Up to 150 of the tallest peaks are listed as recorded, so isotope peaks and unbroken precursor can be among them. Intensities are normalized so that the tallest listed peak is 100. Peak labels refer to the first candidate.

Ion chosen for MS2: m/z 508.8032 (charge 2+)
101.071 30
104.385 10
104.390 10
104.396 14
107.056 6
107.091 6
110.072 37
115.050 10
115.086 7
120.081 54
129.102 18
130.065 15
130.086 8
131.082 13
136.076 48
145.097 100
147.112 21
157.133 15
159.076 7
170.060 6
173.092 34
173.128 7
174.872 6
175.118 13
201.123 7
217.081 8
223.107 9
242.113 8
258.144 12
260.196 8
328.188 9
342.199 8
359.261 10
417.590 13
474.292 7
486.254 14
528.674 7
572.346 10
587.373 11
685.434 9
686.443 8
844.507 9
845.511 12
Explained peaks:
* 145.097 = a2
* 173.092 = b2
* 147.112 = y1
* 129.102 = y1-H2O
* 258.144 = internal-SAV
* 587.373 = y5
* 359.261 = y3
* 844.507 = y8
* 328.188 = internal-VLD
* 242.113 = b3-H2O
* 130.086 = y1-NH3
* 342.199 = internal-LDL
* 474.292 = y4
First choice: TASAVLDLVK
Posterior probability: 99%
Modifications: none
Calculated mass: 1015.5914 Da
Share of listed intensity explained: 38%
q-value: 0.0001
Order not shown by the fragments: T1-A2, S3-V5, L8-V9

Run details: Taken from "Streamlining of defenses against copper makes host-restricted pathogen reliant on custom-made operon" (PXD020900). Sample organism: Bordetella bronchiseptica. Sample conditions: material: cells; medium: Stainer-Scholte medium. Protein digestion was performed with trypsin. Run on Q Exactive.